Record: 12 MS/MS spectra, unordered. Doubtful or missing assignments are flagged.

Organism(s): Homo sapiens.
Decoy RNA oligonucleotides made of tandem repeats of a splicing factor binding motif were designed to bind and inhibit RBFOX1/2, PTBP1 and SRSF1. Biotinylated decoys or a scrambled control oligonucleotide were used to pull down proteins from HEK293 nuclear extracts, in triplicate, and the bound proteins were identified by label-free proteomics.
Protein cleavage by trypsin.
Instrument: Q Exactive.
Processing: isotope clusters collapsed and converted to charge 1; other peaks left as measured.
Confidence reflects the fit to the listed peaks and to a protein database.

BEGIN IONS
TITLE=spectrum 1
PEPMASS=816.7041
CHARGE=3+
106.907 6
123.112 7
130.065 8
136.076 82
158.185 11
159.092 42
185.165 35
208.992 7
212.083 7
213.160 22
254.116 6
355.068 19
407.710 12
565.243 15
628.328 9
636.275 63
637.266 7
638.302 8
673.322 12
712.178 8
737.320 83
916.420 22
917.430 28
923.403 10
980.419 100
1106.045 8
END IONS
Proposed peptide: LVSSPC(cam)C(cam)IVTSTYGWTANM(ox)ER
Estimated confidence: strong
Calculated mass: 2447.0920 Da; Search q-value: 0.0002; Order not shown by the fragments: L1-V2, S3-I8, V9-Y13, N18-R21
Annotation: y8 980.419; y6 737.320; immonium Y 136.076; y5 636.275; immonium W 159.092; a2 185.165; b8 917.430; y8-CH4SO 916.420; b2 213.160; y4 565.243; y6-CH4SO 673.322; y7 923.403

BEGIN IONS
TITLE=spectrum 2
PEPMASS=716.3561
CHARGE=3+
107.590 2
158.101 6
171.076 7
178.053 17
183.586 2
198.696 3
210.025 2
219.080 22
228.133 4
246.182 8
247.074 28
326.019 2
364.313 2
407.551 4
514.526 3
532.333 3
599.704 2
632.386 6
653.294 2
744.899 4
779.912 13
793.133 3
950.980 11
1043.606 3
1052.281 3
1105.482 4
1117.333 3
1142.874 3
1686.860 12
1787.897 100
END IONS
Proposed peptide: DMITEASQTPKEPTKEDVK
Estimated confidence: weak
Annotation: y16 1787.897; b2 247.074; a2 219.080; y15 1686.860; y17²⁺ 950.980; y2 246.182

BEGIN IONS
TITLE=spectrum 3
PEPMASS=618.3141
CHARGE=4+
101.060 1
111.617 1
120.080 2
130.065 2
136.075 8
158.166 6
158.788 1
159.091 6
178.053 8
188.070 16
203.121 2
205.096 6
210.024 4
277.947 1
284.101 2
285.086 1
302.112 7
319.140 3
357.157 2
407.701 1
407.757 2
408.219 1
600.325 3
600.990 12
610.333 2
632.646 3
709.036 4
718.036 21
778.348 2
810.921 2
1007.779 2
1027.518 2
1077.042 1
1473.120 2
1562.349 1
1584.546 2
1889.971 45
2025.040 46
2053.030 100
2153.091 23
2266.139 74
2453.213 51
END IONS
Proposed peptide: WMKM(ox)IDKYASEDAELLLVGNK
Estimated confidence: very weak
Alternative assignments: WM(ox)KMIDKYASEDAELLLVGNK - very weak
Annotation for the first candidate: y20-H2O 2266.139; y18 2025.040; b18 2153.091; immonium Y 136.075; immonium W 159.091; b17²⁺ 1027.518; b18²⁺ 1077.042

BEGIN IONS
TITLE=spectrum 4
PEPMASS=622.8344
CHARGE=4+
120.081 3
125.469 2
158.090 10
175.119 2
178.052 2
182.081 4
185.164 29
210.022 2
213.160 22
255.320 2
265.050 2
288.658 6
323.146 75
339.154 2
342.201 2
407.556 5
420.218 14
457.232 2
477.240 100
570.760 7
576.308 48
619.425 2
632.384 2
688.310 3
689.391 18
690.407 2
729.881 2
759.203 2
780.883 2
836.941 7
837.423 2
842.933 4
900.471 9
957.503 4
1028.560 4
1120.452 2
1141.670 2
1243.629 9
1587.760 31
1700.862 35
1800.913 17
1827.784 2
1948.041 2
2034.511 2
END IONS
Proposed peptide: VLEDSDLKKSDIDEIVLVGGSTR
Estimated confidence: very strong
Calculated mass: 2487.3068 Da; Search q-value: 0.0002; Order not shown by the fragments: V1-L2, S5-K8, S10-E14, G20-T22
Annotation: y5 477.240; y6 576.308; b15 1700.862; b14 1587.760; a2 185.164; b2 213.160; y7 689.391; y4 420.218; y1-NH3 158.090; b8 900.471; y6²⁺ 288.658; b9 1028.560; b4 457.232; y1 175.119; b3 342.201

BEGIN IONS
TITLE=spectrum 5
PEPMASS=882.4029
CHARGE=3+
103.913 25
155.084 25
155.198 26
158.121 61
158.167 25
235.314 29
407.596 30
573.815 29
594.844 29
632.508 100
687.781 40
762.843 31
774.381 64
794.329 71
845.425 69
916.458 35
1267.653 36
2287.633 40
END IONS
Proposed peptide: GPADMASQC(cam)WGAAAAAAAAAAASGGAQQR
Estimated confidence: weak
Annotation: y9 845.425; y8 774.381; y10 916.458; b2 155.084

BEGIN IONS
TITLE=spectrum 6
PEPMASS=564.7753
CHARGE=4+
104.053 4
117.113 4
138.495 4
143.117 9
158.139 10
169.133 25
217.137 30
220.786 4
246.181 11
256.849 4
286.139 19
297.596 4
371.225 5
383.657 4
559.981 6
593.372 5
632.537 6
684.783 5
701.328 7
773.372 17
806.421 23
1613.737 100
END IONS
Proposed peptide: IMGLDLPDGGHLTHGYMSDVK
Estimated confidence: weak
Annotation: y15 1613.737; a2 217.137; internal GLD 286.139; y2 246.181; y13²⁺ 701.328; immonium M 104.053

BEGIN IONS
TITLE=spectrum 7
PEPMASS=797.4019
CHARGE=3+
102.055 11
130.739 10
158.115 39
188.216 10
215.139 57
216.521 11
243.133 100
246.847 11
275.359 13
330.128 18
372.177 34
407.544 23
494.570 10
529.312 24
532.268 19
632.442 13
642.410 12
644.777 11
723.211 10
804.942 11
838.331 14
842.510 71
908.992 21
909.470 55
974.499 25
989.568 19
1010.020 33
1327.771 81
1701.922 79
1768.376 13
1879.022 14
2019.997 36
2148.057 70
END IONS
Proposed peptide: IEEAMDGSETPQLFTVLPEKR
Estimated confidence: strong
Calculated mass: 2389.1835 Da; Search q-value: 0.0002; Order not shown by the fragments: I1-E2, G7-T10, P11-L13, T15-L17, P18-R21
Annotation: b2 243.133; y11 1327.771; y15 1701.922; y7 842.510; y19 2148.057; a2 215.139; b3 372.177; y18²⁺ 1010.020; y17²⁺ 974.499; y4 529.312; y16²⁺ 908.992; y8 989.568; internal EEA 330.128; immonium E 102.055

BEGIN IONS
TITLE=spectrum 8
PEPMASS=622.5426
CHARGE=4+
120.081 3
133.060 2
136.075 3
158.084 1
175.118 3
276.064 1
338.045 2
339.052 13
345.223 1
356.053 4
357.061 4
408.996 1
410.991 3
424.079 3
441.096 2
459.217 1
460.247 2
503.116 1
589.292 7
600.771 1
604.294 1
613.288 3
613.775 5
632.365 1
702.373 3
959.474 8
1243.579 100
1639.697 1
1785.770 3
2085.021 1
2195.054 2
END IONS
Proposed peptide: DC(cam)QLNAHKDHQYQFLEDAVR
Estimated confidence: strong
Calculated mass: 2486.1397 Da; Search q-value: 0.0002; Order not shown by the fragments: D1-C2, Q3-F14, A18-V19
Annotation: y5 589.292; immonium F 120.081; b14 1785.770; y6 702.373; immonium Y 136.075; y1 175.118; y4 460.247; y18-NH3 2195.054; y3 345.223; b2 276.064

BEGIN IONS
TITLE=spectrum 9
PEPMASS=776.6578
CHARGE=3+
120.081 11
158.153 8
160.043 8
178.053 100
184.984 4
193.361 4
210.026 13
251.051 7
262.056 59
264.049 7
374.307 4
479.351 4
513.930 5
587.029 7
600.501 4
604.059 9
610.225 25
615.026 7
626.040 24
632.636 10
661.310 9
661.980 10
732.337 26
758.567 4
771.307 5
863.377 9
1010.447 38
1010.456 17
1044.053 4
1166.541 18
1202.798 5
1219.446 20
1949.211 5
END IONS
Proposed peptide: REC(cam)PSDEC(cam)GAGVFMASHFDR
Estimated confidence: strong
Calculated mass: 2326.9518 Da; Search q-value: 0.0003; Order not shown by the fragments: R1-A10, S16-R20
Annotation: y6 732.337; b11²⁺ 610.225; b11 1219.446; y10 1166.541; y8 1010.456; immonium F 120.081; y5 661.310; y7 863.377

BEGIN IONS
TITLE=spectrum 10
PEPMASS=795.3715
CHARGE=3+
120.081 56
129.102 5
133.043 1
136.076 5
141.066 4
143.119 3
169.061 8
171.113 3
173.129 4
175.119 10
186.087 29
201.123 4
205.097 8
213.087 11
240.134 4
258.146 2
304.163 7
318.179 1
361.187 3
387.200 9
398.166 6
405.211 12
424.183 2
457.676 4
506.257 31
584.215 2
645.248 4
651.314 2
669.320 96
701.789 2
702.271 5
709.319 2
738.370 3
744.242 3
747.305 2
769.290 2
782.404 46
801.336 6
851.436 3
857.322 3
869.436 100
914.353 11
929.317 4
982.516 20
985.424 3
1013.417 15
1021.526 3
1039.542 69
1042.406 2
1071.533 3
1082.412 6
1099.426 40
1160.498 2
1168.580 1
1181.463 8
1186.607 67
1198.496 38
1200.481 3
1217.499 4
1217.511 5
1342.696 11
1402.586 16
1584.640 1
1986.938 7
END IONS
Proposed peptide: ANPDPNC(cam)C(cam)LGVFGLSLYTTER
Estimated confidence: very strong
Calculated mass: 2383.0937 Da; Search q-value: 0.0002; Order not shown by the fragments: A1-N2, P3-D4, P5-C7
Annotation: y7 869.436; y5 669.320; y9 1039.542; y10 1186.607; immonium F 120.081; y6 782.404; b10 1099.426; b11 1198.496; y4 506.257; b2 186.087; y8 982.516; b13 1402.586; y3 405.211; y12 1342.696; internal PD 213.087; y1 175.119; y3-H2O 387.200; internal FG 205.097; b11-NH3 1181.463; b2-NH3 169.061; y2 304.163; y17 1986.938; b10-NH3 1082.412; b4 398.166; internal PNC(cam)C(cam)LG 702.271; immonium Y 136.076; internal GLS-H2O 240.134; b8 929.317; internal LS-CO 173.129; internal PNC(cam)C(cam)L 645.248; internal LS 201.123; y9-H2O 1021.526; internal LG-CO 143.119; internal PDPNC(cam)C(cam) 744.242; internal LG 171.113; internal GVFG 361.187; b9 1042.406; internal PDPNC(cam) 584.215; b7 769.290; internal GLS 258.146; internal NPDP 424.183; y5-H2O 651.314; immonium C(cam) 133.043; internal FGL 318.179

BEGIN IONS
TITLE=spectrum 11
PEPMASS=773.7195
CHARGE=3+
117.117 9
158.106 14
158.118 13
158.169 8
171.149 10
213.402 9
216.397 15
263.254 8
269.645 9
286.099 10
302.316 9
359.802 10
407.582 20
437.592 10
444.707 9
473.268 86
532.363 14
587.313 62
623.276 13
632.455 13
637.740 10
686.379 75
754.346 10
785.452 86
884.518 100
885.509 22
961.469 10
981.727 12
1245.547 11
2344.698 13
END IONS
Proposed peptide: GHFEAFGTLTDC(cam)VVVVNPQTK
Estimated confidence: strong
Calculated mass: 2318.1365 Da; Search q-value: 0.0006; Order not shown by the fragments: G1-V13, P18-K21
Annotation: y8 884.518; y7 785.452; y4 473.268; y6 686.379; y5 587.313

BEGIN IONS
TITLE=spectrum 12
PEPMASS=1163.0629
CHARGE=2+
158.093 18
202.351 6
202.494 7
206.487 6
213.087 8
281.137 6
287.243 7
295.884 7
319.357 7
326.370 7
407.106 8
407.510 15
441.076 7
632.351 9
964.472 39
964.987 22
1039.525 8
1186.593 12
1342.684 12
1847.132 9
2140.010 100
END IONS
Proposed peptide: ANPDPNTC(cam)LGVFGLSLYTTER
Estimated confidence: strong
Calculated mass: 2324.1107 Da; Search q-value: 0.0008; Order not shown by the fragments: A1-N2, P3-D4, P5-L9, G10-V11, G13-R21
Annotation: y19 2140.010; y17²⁺ 964.472; a2 158.093; y12 1342.684; y10 1186.593; y9 1039.525